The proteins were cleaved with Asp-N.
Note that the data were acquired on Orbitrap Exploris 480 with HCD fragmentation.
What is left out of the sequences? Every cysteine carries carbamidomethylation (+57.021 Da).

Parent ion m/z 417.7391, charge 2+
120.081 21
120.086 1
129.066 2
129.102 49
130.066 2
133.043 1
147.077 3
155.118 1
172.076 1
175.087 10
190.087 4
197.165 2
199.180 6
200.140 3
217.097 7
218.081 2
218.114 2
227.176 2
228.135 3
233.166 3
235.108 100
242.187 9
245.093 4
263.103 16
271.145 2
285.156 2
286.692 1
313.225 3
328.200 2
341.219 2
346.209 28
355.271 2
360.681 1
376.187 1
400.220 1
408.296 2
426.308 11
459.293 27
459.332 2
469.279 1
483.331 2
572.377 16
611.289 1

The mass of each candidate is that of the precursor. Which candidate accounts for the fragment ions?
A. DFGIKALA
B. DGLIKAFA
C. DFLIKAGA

Chosen: C (DFLIKAGA).

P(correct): 99%
Interpreted peaks: 120.081 (Imm-F), 129.066 (y2-H2O), 147.077 (y2), 199.180 (internal LI-CO), 200.140 (internal KA), 218.114 (y3), 227.176 (internal LI), 235.108 (a2), 242.187 (internal IK), 245.093 (b2-H2O), 263.103 (b2), 286.692 (y6²⁺), 313.225 (internal IKA), 328.200 (y4-H2O), 346.209 (y4), 355.271 (internal LIK), 376.187 (b3), 426.308 (internal LIKA), 459.293 (y5), 572.377 (y6)